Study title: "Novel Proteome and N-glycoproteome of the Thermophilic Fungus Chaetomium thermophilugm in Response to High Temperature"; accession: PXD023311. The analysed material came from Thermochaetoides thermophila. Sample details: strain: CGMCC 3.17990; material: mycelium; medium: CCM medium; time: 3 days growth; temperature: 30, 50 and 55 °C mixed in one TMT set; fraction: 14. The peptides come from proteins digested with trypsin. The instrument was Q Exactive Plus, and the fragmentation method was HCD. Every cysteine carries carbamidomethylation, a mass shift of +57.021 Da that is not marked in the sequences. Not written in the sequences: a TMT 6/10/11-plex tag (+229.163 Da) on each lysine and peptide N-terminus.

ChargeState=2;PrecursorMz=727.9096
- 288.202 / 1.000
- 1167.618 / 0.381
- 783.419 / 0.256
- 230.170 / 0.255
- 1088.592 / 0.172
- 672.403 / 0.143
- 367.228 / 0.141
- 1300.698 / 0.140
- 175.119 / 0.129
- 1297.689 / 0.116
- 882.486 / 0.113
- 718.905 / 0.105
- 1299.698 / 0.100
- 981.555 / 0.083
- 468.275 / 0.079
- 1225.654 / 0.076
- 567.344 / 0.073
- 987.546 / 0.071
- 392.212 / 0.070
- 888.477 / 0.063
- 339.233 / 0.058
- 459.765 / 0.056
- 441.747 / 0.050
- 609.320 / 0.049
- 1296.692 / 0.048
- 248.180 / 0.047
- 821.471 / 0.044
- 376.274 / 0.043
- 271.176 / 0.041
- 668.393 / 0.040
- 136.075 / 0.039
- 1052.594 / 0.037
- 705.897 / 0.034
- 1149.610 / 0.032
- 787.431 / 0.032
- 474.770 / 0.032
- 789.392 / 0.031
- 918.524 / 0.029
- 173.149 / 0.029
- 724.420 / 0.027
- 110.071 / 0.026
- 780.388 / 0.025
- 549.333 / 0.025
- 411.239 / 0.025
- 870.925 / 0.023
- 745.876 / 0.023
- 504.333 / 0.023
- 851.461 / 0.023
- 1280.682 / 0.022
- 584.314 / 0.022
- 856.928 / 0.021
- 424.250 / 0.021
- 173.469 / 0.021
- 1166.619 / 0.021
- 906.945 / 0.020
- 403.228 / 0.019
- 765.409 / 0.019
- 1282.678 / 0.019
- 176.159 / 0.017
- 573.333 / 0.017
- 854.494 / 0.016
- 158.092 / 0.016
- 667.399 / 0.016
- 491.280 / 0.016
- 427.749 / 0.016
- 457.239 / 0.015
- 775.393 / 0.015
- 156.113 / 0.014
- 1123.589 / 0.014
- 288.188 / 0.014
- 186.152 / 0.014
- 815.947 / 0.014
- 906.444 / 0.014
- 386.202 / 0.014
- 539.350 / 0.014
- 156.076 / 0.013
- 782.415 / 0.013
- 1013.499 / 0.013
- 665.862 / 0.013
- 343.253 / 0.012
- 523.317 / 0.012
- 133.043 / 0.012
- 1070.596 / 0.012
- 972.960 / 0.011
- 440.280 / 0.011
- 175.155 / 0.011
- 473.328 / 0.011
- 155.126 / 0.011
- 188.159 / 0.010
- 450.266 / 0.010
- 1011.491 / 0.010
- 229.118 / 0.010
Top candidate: HTVTDVVADIR [99%]
Modifications: only the fixed ones
Formula: C60[13C]4H108N17[15N]O20
Theoretical neutral mass: 1453.8092 Da
Mass error: -3.1 ppm
Share of listed intensity explained: 70%
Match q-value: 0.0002
From protein: Fumarylacetoacetase-like C-terminal domain-containing protein (CTHT_0057330, G0SCI3)
Peak identities: y2 = 288.20, b9 = 1167.62, b5 = 783.42, tag ion = 230.17, y10 = 1088.59, y6 = 672.40, b1 = 367.23, y1 = 175.12, b6 = 882.49, parent-18(2+) = 718.91, b7 = 981.56, b2 = 468.28, b3 = 567.34, y9 = 987.55, b5(2+) = 392.21, y8 = 888.48, a1 = 339.23, b6(2+) = 441.75, y2-17 = 271.18, b4 = 668.39, b8 = 1052.59, b9-18 = 1149.61, y7 = 787.43, imm(H) = 110.07, b3-18 = 549.33, b9(2+) = 584.31, y3 = 403.23, b5-18 = 765.41, y5 = 573.33, a6 = 854.49, y1-17 = 158.09, b7(2+) = 491.28, y4-17 = 457.24, y3-17 = 386.20, a3 = 539.35, a2 = 440.28, b2-18 = 450.27, int. DI = 229.12